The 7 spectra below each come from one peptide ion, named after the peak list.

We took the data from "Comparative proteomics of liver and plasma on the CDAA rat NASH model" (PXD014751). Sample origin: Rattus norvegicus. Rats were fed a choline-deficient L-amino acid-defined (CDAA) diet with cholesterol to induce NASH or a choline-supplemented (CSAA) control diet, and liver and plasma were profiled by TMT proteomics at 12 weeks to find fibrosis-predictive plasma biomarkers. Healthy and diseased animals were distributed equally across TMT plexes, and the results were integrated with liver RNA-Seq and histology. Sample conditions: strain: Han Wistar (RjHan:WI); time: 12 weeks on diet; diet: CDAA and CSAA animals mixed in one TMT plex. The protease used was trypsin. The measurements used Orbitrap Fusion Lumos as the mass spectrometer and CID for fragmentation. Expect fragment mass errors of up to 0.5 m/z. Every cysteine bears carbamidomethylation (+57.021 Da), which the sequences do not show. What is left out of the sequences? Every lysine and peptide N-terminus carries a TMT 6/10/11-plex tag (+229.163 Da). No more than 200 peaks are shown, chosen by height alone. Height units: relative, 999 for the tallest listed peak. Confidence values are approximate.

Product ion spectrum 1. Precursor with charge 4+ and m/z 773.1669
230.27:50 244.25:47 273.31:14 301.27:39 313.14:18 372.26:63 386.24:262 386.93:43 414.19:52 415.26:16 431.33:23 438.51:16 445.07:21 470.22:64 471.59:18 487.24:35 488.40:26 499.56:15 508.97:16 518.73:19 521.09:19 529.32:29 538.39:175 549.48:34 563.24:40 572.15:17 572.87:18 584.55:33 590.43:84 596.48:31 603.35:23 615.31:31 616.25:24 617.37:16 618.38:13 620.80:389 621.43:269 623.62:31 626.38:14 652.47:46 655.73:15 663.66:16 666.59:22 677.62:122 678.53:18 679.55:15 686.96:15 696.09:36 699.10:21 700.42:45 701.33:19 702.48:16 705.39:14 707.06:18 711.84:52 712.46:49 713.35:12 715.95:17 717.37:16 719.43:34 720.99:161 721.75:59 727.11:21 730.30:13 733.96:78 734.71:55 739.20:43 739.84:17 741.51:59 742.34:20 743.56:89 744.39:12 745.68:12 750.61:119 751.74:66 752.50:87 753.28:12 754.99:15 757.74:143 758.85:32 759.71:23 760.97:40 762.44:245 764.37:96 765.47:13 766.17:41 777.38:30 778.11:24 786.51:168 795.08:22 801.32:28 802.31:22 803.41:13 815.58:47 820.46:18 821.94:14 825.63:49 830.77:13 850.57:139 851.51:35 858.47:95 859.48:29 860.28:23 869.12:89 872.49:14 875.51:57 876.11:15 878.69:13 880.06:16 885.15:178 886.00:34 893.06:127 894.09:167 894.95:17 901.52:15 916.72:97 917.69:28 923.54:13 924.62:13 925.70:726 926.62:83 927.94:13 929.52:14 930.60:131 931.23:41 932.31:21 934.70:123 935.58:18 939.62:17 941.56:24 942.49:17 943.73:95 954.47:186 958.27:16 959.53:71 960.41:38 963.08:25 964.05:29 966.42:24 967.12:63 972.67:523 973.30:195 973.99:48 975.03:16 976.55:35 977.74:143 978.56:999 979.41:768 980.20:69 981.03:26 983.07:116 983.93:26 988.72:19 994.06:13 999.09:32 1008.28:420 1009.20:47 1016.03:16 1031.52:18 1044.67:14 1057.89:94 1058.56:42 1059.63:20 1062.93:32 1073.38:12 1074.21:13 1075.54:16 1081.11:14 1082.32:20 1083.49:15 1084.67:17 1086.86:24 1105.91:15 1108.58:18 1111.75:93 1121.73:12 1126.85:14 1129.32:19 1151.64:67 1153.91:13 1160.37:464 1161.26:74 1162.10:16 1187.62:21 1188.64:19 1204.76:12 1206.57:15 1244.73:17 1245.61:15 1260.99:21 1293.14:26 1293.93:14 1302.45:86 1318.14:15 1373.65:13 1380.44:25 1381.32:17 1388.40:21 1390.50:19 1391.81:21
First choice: ALKPPCDLSMQSVEVTGTTEGVRR (prob. 99%)
Chemical formula: C125[13C]8H227N35[15N]2O42S2; Source protein: Long-chain-fatty-acid--CoA ligase 1 (Acsl1, P18163)
What each peak is:
301.27 → b1
386.24 → a2 or b3++
414.19 → b2
415.26 → b2 isotope
487.24 → y4
538.39 → y10++
620.80 → b7++
652.47 → y12++
677.62 → b8++
720.99 → b9++
743.56 → a3
786.51 → b10++
850.57 → b11++ or b4-H2O
858.47 → y8-NH3
859.48 → y8-NH3 isotope
869.12 → y16++
875.51 → y8
885.15 → b12-H2O++
893.06 → y22+++
894.09 → b12++
925.70 → y17++
930.60 → y23+++
934.70 → b13-H2O++
943.73 → b13++
972.67 → b23+++
976.55 → y9
983.07 → y18++
1008.28 → b14++
1057.89 → b15++
1111.75 → y20++
1160.37 → y21++
1302.45 → b20++

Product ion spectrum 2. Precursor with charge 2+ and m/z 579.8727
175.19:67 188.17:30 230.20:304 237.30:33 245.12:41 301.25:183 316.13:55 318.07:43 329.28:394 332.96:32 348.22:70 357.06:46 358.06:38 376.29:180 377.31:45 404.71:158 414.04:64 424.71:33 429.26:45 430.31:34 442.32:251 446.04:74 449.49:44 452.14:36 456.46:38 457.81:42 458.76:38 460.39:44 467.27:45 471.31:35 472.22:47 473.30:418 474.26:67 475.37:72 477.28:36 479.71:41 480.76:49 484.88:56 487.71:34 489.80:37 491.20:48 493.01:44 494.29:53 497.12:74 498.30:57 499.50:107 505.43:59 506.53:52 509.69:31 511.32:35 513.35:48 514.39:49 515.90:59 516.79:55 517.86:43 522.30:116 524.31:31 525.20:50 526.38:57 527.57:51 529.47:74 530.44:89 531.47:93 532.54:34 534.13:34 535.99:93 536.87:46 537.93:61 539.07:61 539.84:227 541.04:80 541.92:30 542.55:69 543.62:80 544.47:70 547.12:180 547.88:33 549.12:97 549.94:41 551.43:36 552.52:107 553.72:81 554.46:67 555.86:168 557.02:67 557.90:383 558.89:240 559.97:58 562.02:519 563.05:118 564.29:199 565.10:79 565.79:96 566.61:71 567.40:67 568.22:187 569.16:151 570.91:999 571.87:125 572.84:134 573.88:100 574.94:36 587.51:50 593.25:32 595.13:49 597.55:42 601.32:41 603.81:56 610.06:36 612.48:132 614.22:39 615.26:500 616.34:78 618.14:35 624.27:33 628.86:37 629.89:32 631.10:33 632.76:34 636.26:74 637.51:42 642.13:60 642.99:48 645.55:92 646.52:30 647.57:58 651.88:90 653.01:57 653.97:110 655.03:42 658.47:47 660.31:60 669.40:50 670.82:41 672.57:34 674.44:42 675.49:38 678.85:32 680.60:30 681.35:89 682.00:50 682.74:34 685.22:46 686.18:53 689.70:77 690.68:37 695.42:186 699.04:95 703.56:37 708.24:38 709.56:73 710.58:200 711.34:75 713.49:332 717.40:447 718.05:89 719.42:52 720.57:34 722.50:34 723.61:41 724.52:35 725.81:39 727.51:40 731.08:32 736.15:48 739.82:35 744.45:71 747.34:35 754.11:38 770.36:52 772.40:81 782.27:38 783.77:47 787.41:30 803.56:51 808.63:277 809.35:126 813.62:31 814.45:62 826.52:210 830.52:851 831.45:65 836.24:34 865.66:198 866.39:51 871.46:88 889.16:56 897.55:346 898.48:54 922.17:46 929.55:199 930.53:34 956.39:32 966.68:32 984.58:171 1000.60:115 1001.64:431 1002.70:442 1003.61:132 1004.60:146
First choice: VLGLTLASR (prob. 99%)
Chemical formula: C49[13C]4H96N13[15N]O14; Source protein: Lymphatic vessel endothelial hyaluronan receptor 1 (Lyve1, A0ABK0LFD9)
What each peak is:
175.19 → y1
301.25 → a1
329.28 → b1
442.32 → b2
471.31 → a3
570.91 → prec-H2O++
612.48 → b4
695.42 → b5-H2O
713.49 → b5
717.40 → y7
808.63 → b6-H2O
826.52 → b6
830.52 → y8
831.45 → y8 isotope
897.55 → b7
898.48 → b7 isotope
984.58 → b8

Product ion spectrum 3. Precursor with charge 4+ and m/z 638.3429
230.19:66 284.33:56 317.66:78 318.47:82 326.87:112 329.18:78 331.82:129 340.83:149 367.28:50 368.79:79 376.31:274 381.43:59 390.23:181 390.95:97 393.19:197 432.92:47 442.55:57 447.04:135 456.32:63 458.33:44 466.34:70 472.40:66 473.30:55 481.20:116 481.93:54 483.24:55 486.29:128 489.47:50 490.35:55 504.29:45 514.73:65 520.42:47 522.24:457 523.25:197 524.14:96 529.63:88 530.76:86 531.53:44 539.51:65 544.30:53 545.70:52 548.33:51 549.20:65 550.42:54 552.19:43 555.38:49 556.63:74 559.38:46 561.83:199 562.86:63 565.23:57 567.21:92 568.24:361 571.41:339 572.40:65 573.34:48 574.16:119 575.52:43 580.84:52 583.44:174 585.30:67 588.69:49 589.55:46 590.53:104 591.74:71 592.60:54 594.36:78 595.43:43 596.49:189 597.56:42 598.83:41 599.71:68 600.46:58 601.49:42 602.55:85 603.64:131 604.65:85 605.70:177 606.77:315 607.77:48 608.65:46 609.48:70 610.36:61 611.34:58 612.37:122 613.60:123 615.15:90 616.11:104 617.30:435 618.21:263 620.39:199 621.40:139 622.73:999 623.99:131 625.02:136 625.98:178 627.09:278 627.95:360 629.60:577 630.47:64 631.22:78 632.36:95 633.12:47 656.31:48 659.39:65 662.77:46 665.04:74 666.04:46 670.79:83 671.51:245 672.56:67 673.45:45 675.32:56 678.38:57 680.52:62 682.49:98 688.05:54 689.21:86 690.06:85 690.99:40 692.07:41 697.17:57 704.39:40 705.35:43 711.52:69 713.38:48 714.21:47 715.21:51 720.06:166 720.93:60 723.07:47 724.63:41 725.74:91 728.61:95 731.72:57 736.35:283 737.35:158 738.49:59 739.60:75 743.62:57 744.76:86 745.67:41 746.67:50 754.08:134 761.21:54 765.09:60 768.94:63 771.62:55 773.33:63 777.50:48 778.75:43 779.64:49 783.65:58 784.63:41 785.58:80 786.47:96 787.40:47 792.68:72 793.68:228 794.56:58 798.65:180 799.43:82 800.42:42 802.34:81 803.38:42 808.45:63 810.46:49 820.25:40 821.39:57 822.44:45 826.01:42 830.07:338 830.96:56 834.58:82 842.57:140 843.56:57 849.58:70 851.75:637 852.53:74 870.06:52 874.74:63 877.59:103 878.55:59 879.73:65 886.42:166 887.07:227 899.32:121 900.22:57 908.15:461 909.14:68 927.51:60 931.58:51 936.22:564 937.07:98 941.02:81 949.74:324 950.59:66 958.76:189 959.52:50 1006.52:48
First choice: VHTIVISVQHNEDITLEAM(ox)R (prob. 99%)
Chemical formula: C107[13C]4H185N30[15N]O35S; Source protein: S-adenosylmethionine synthase isoform type-1 (Mat1a, P13444)
What each peak is:
340.83 → b4++
390.23 → b5++
393.19 → y3
447.04 → b6++
466.34 → b2
522.24 → y4
523.25 → y4 isotope
567.21 → b3
568.24 → b13+++
680.52 → b4
736.35 → y6
737.35 → y6 isotope
786.47 → y13++
830.07 → y14++
851.75 → b13++
886.42 → y15++
908.15 → b14++
936.22 → y16++
949.74 → b15-H2O++
958.76 → b15++

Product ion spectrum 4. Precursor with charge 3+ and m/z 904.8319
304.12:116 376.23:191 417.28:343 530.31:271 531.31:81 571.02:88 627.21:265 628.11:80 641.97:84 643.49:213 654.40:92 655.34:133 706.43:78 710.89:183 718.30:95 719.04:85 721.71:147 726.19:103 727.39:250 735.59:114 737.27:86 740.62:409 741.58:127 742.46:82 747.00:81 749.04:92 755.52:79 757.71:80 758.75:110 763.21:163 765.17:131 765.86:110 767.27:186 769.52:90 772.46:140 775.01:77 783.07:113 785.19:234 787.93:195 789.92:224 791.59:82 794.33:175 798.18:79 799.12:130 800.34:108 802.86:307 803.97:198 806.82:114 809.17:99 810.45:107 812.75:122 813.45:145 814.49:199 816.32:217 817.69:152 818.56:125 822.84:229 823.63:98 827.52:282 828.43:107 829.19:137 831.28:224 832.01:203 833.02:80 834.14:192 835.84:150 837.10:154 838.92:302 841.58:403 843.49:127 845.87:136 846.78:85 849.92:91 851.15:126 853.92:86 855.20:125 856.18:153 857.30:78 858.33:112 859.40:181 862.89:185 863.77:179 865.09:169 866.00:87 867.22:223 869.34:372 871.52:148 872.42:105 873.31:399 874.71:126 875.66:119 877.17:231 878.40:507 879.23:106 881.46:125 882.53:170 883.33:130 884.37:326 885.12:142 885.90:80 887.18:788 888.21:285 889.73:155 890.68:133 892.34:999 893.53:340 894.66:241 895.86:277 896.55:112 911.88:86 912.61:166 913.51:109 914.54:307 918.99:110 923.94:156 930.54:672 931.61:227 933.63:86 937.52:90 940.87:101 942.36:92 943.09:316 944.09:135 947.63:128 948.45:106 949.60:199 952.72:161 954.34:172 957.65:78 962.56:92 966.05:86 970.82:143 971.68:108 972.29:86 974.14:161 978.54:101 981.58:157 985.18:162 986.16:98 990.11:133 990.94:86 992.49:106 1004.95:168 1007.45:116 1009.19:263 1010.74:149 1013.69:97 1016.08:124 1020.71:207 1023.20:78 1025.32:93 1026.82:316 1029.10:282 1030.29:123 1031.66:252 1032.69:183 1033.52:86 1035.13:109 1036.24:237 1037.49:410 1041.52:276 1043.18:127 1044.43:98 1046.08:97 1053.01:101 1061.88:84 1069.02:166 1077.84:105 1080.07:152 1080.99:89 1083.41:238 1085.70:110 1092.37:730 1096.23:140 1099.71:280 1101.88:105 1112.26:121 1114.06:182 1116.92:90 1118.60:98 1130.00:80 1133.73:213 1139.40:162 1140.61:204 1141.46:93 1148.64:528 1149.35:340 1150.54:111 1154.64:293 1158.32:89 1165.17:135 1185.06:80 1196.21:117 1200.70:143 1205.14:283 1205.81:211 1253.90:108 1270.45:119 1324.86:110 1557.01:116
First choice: AIGGVISSPELAEDLTGTEILLER (prob. 90%)
Chemical formula: C116[13C]4H203N28[15N]O41; Source protein: Spectrin alpha chain, erythrocytic 1 (Spta1, D4A678)
What each peak is:
304.12 → y2
417.28 → y3
530.31 → y4
531.31 → y4 isotope
643.49 → y5
727.39 → b13++
740.62 → b6
741.58 → b6 isotope
755.52 → y6-NH3
772.46 → y6
827.52 → b7
828.43 → b7 isotope
841.58 → b15++
892.34 → b16++
896.55 → b8-H2O
914.54 → b8
930.54 → y8
931.61 → y8 isotope
1026.82 → b19-H2O++
1031.66 → y9
1032.69 → y9 isotope
1092.37 → b20++
1140.61 → b10
1141.46 → b10 isotope
1148.64 → b21++
1205.14 → b22++
1324.86 → b12

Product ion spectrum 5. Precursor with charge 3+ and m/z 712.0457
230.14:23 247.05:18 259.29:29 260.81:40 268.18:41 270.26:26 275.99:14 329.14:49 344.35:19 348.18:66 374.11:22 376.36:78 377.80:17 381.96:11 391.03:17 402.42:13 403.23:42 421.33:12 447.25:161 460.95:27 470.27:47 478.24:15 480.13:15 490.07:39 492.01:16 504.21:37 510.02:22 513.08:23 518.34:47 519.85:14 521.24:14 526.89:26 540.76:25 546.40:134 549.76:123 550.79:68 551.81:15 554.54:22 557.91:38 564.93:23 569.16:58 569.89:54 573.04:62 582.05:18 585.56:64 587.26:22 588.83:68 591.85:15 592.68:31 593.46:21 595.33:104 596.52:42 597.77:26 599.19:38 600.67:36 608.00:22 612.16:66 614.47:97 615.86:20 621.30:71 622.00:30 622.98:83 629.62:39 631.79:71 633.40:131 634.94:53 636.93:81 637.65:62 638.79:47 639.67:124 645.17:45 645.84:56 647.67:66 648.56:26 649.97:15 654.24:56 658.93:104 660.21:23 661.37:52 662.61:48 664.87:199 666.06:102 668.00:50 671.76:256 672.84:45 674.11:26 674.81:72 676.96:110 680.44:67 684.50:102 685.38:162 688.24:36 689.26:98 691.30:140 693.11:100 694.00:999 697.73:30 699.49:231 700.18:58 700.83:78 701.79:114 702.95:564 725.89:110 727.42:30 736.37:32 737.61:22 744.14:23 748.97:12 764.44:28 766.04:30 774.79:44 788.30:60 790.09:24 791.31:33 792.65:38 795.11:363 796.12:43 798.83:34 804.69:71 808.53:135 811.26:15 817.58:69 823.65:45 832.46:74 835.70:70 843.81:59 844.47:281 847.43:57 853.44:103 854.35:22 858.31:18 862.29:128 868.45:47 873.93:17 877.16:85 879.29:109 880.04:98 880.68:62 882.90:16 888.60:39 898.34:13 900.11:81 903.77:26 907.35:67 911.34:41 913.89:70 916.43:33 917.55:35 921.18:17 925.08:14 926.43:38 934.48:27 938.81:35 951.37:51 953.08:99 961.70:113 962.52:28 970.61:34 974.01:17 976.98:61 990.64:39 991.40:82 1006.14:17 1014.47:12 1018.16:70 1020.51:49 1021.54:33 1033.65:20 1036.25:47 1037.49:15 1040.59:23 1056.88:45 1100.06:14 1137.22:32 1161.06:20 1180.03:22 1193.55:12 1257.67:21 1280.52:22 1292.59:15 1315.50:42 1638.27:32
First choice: QYELVVHEDMDVAK (prob. 99%)
Chemical formula: C89[13C]8H154N20[15N]2O29S; Source protein: NADPH--cytochrome P450 reductase (Por, P00388)
What each peak is:
376.36 → y1
447.25 → y2
546.40 → y3
549.76 → b7++
614.47 → b8++
633.40 → b3-NH3
636.93 → y9++
661.37 → y4
671.76 → b9++
795.11 → b11++
844.47 → b12++ or b5-H2O
862.29 → b5
880.04 → b13++ or y13-H2O++
961.70 → b6
962.52 → b6 isotope

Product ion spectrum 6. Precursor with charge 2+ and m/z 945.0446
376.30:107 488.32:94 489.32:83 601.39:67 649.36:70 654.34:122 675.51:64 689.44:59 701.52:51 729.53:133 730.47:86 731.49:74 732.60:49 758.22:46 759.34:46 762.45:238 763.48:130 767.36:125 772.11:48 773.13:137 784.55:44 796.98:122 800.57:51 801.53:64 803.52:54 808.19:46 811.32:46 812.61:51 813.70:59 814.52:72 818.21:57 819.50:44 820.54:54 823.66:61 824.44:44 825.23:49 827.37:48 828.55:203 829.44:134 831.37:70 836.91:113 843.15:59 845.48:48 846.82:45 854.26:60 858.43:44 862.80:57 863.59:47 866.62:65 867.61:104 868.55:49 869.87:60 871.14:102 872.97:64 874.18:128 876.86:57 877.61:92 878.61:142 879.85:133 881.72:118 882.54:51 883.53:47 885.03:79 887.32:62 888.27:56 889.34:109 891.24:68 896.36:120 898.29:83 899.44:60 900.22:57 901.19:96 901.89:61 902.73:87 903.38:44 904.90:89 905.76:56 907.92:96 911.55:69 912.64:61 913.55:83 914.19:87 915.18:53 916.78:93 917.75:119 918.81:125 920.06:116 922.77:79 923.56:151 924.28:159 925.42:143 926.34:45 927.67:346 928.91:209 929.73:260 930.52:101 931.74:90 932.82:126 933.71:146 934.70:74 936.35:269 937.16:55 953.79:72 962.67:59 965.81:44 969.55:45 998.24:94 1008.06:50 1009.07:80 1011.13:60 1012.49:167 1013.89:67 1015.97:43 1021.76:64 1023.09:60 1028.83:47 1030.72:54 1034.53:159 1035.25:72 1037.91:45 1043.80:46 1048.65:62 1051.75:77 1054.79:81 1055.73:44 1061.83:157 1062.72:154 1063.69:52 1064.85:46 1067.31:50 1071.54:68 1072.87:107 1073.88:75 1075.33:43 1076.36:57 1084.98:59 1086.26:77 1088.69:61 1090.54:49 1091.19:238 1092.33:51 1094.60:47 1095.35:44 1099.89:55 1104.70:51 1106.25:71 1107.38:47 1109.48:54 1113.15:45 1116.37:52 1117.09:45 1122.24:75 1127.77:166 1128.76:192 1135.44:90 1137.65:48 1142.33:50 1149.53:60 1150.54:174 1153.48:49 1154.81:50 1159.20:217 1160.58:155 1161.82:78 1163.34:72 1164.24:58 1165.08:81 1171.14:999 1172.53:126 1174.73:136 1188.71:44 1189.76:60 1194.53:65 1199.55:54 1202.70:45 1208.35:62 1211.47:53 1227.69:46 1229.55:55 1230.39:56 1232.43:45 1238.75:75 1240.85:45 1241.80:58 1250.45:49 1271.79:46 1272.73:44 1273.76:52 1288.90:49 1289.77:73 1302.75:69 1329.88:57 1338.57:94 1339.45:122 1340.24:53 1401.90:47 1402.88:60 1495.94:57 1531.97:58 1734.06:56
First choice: EELQVIADLCIK (prob. 99%)
Chemical formula: C78[13C]8H147N17[15N]2O25S; Source protein: Kynurenine--oxoglutarate transaminase 3 (Kyat3, Q58FK9)
What each peak is:
376.30 → y1
488.32 → b2
601.39 → b3
649.36 → y3
729.53 → b4
762.45 → y4
763.48 → y4 isotope
800.57 → a5
828.55 → b5
829.44 → b5 isotope
877.61 → y5
923.56 → b6-H2O
936.35 → prec-H2O++
1012.49 → b7
1061.83 → y7
1127.77 → b8
1160.58 → y8
1240.85 → b9
1401.90 → y10

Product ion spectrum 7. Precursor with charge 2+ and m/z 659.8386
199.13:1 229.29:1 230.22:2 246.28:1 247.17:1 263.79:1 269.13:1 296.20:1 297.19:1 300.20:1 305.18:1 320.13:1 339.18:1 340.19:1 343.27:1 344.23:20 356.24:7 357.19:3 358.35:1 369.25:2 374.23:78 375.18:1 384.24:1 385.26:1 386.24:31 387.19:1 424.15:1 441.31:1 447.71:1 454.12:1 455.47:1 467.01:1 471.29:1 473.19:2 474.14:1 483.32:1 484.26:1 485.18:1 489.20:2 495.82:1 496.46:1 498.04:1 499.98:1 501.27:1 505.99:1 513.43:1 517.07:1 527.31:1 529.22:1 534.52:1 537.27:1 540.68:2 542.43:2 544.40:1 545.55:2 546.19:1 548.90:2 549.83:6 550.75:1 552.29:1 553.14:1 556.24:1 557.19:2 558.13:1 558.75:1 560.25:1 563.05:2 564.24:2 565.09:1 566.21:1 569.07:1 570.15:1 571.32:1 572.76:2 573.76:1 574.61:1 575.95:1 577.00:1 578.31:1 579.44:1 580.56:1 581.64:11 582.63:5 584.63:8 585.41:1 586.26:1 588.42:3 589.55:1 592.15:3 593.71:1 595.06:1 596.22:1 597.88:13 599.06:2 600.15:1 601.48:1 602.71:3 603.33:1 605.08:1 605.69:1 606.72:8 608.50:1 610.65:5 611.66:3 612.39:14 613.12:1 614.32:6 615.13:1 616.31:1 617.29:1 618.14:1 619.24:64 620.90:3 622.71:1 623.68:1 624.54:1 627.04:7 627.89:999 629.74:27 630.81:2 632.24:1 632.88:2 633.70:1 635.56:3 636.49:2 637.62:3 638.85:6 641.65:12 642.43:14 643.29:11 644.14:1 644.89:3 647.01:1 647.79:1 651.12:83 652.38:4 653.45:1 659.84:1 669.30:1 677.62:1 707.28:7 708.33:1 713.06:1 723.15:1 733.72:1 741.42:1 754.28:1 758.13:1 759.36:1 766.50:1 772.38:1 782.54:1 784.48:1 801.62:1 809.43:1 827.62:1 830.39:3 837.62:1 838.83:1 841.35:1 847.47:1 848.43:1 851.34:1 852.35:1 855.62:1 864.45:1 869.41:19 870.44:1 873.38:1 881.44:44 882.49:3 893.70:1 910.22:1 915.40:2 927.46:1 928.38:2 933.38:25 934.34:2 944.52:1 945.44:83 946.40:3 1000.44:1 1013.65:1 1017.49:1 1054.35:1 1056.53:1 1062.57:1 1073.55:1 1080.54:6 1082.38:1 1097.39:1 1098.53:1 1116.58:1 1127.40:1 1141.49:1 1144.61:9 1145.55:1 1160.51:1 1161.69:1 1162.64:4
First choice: RPEM(ox)ADQAR (prob. 90%)
Chemical formula: C50[13C]4H92N17[15N]O18S
What each peak is:
374.23 → y3
375.18 → y3 isotope
386.24 → b1
387.19 → b1 isotope
651.12 → prec-H2O++
933.38 → y8
934.34 → y8 isotope
945.44 → b6
946.40 → b6 isotope